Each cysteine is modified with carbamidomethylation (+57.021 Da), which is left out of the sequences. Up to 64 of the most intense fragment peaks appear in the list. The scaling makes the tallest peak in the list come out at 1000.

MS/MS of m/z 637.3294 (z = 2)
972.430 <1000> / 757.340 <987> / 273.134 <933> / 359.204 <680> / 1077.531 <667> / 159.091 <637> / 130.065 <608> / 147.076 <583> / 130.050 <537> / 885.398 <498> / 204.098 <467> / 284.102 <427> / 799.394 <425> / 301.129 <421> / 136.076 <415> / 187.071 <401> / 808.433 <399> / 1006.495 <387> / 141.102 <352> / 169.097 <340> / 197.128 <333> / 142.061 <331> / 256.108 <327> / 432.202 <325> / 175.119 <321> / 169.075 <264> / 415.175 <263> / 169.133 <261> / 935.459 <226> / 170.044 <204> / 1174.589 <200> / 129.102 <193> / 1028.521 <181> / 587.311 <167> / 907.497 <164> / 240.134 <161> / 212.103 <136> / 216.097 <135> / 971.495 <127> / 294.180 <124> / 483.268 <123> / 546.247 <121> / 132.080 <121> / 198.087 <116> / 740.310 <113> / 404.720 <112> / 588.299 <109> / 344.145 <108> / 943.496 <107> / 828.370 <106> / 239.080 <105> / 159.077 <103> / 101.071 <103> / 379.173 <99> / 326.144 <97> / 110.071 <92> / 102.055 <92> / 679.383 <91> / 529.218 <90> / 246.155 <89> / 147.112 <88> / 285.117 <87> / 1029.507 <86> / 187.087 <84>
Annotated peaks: 147.08 [y1 +Q] | 204.10 [y2 +G] | 935.46 [y8] | 1006.50 [y9 +A] | 1077.53 [y10 +A] | 1174.59 [y11 +P] | 197.13 [b2 +VP] | 679.38 [b7] | 907.50 [b9 +VE] | 130.05 [y1-NH3] | 187.07 [y2-NH3] | 169.13 [a2] | 240.13 [internal PAA] | 483.27 [internal PAASR] | 101.07 [Imm-Q] | 102.06 [Imm-E] | 136.08 [Imm-Y]
Putative IDs:
1) VPAASRPVEYGQ - 0.95
Elemental formula: C56H88N16O18; Calculated mass: 1272.6463 Da; Error: -1.6 ppm; Explained intensity: 29%; Cleavages seen: 8 of 11; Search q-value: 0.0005

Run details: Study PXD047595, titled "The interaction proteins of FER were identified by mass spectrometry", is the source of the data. Species sampled: Arabidopsis thaliana. Experimental condition: genotype: FER-GFP transgenic; treatment: FER-GFP pull-down. Proteolysis was carried out with trypsin. Spectra were acquired by HCD fragmentation; the instrument was Q Exactive Plus.